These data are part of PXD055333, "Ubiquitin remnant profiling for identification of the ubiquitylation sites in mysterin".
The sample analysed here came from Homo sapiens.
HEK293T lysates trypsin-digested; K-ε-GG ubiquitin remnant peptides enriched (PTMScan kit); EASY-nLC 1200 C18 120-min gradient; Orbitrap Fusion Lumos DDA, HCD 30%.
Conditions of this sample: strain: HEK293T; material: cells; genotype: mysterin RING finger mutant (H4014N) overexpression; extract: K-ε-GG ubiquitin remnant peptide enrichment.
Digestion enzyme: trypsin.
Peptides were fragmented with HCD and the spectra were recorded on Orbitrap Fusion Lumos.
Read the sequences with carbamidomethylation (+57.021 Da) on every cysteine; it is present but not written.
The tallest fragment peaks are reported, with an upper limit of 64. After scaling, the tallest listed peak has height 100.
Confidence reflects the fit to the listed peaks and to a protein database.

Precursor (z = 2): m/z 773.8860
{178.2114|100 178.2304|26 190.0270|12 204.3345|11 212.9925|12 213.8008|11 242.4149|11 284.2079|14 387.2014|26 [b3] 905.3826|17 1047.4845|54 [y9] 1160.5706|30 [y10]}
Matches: {"SGK[GG]LGEQCEAVVR": "60%"}
Neutral mass: 1545.757 Da